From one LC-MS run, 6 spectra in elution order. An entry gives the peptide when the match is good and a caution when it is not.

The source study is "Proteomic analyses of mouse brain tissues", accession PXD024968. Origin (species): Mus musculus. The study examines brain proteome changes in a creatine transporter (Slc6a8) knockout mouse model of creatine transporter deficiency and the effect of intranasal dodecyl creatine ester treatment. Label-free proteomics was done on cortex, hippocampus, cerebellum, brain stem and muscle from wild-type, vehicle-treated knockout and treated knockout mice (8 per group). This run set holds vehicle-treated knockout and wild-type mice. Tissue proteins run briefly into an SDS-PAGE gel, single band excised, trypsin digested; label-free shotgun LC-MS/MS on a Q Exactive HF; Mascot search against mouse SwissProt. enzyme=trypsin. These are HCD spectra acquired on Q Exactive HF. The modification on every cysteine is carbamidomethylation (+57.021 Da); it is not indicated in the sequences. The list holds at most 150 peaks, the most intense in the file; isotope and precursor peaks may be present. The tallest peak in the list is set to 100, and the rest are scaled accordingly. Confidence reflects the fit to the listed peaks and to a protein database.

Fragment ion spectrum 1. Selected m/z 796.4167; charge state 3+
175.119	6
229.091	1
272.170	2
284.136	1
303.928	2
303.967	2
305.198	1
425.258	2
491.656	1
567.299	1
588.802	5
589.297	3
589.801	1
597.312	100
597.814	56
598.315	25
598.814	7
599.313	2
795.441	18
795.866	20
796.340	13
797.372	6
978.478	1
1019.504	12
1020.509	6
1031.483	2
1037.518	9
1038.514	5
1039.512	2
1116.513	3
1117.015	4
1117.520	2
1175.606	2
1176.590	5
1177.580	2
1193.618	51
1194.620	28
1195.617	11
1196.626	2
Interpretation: no reliable match

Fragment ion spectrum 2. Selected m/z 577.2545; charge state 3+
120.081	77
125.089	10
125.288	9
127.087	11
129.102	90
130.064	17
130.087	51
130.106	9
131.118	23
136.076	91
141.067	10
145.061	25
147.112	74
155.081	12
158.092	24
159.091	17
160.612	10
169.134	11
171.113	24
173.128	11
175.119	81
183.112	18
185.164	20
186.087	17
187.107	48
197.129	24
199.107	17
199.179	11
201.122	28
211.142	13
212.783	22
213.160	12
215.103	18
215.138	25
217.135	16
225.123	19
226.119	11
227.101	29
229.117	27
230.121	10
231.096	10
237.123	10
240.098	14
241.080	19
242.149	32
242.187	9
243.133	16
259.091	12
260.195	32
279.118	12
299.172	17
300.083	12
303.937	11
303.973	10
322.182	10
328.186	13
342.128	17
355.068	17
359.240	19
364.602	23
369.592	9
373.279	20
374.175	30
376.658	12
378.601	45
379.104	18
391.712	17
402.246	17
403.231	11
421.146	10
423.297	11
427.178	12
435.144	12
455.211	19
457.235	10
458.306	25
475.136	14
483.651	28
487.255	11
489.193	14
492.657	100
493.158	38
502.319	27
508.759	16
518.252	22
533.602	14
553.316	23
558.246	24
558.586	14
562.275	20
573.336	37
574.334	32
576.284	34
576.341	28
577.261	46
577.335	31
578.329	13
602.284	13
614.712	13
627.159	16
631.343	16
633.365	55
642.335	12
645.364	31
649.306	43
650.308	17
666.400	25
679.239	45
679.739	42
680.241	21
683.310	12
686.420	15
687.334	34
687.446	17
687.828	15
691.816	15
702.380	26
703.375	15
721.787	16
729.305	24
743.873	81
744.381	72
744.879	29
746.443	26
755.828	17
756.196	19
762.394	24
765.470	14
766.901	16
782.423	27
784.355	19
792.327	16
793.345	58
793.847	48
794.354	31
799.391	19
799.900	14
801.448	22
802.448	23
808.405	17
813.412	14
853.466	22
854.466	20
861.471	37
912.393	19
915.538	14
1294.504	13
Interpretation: GSGEEEEIDIMELLK and a calcium ion in place of two protons (+37.947 Da), position not fixed by the fragments (good, 90%)
Annotated peaks:
mz,ion
147.112,y1
260.195,y2
373.279,y3
502.319,y4
633.365,y5
746.443,y6
861.471,y7
793.345,y13²⁺
558.246,y14³⁺
145.061,b2
627.159,b6
756.196,b7
129.102,y1-H2O
130.087,y1-NH3
242.187,y2-H2O
755.828,y12-H2O²⁺
784.355,y13-H2O²⁺
130.106,y1-H2O+i
558.586,y14³⁺+i
793.847,y13²⁺+i
794.354,y13²⁺+2i

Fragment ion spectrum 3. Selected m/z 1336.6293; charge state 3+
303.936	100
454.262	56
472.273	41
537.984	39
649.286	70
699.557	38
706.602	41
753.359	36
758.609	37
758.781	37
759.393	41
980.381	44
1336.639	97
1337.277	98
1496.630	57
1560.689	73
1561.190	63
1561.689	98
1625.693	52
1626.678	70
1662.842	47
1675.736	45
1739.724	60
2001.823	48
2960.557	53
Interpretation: SISLAWTKPMYDGGTDIIGYVLEMQEKDTDQWCR picked at isotope +1 (tentative, 60%)
Annotated peaks:
mz,ion
649.286,y4
980.381,y7
1496.630,y11
1625.693,y12
1560.689,y26²⁺
472.273,b5
759.393,b7
454.262,b5-H2O
1561.190,y26²⁺+i
1561.689,y26²⁺+2i

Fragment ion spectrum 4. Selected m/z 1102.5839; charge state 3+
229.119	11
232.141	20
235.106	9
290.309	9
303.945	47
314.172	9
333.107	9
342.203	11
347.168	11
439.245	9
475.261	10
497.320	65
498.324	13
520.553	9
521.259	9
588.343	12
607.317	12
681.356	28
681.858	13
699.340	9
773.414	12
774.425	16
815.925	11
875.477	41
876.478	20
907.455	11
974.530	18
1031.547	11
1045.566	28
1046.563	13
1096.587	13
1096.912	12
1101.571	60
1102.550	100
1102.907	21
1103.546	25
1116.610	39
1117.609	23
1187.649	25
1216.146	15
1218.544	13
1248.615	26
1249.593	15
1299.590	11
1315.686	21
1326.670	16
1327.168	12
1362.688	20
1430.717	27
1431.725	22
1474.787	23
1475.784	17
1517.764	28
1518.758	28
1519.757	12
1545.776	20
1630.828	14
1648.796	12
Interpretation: EVLAQLHEEAQLLAELSDQAAAVTWLKDGR picked at isotope +1 (firm, 98%)
Annotated peaks:
mz,ion
232.141,y2
347.168,y3
475.261,y4
588.343,y5
774.425,y6
875.477,y7
974.530,y8
1045.566,y9
1116.610,y10
1187.649,y11
1315.686,y12
1430.717,y13
1517.764,y14
1630.828,y15
815.925,y15²⁺
229.119,b2
342.203,b3
1248.615,b11
681.356,b12²⁺
1474.787,b13
773.414,b14²⁺
907.455,y17-NH3²⁺
314.172,internal LAE
681.858,b12²⁺+i
876.478,y7+i
1046.563,y9+i
1117.609,y10+i
1431.725,y13+i
1475.784,b13+i
1518.758,y14+i
1519.757,y14+2i

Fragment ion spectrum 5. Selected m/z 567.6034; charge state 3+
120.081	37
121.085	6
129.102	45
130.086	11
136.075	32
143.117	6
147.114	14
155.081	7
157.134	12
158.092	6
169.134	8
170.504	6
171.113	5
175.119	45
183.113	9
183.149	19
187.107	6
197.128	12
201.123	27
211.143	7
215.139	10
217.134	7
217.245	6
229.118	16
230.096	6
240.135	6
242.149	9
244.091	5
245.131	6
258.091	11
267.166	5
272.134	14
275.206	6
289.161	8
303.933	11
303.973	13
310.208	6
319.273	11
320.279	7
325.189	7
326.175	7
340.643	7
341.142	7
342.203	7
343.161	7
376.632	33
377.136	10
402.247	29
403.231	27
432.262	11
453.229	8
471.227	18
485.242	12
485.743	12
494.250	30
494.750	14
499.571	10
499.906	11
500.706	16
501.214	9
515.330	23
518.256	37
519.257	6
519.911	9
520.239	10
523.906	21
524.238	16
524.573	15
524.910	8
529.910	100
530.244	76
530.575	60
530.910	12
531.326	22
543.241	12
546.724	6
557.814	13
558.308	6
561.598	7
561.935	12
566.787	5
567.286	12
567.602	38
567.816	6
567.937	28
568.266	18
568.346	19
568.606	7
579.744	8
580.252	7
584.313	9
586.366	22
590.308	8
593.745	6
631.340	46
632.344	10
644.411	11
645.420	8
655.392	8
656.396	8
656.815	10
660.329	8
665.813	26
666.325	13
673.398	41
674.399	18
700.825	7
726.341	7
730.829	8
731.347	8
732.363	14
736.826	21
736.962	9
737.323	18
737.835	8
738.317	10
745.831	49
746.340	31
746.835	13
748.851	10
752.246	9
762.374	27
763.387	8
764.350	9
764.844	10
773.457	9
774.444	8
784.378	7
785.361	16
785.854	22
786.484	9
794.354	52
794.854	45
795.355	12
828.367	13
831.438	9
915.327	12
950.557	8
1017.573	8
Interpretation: LPCVEDYLSAILNR, carrying a calcium ion in place of two protons (+37.947 Da) at an undetermined site (good, 90%)
Annotated peaks:
mz,ion
175.119,y1
289.161,y2
402.247,y3
515.330,y4
586.366,y5
673.398,y6
786.484,y7
665.813,y11²⁺
745.831,y12²⁺
794.354,y13²⁺
529.910,y13³⁺
211.143,b2
752.246,b6
915.327,b7
158.092,y1-NH3
272.134,y2-NH3
655.392,y6-H2O
656.815,y11-H2O²⁺
736.826,y12-H2O²⁺
785.361,y13-H2O²⁺
785.854,y13-NH3²⁺
183.149,a2
561.598,parent-H2O³⁺
561.935,parent-NH3³⁺
567.602,parent³⁺
136.075,Imm-Y
530.244,y13³⁺+i
530.575,y13³⁺+2i
530.910,y13³⁺+3i
567.937,parent³⁺+i
568.266,parent³⁺+2i
568.606,parent³⁺+3i
674.399,y6+i
737.323,y12-H2O²⁺+i
794.854,y13²⁺+i
795.355,y13²⁺+2i

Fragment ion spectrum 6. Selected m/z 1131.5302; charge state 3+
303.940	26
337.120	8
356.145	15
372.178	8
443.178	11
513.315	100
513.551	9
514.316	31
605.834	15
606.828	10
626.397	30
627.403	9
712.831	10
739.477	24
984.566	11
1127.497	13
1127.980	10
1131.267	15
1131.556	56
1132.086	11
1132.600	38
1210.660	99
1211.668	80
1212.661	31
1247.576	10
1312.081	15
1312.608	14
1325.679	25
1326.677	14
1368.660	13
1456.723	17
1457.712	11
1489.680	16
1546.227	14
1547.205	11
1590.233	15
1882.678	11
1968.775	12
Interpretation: TLSPEELEQLDCELQEMDPENMLLPAGLR with a sodium ion in place of a proton (+21.982 Da) (unlocalised) (tentative, 40%)
Annotated peaks:
mz,ion
513.315,y5
626.397,y6
739.477,y7
984.566,y9
1210.660,y11
605.834,y11²⁺
1325.679,y12
1456.723,y13
1247.576,y21²⁺
1312.081,y22²⁺
1368.660,y23²⁺
1546.227,y26²⁺
356.145,internal PEE
372.178,internal EEL
443.178,internal SPEE
514.316,y5+i
627.403,y6+i
1211.668,y11+i
1212.661,y11+2i
1326.677,y12+i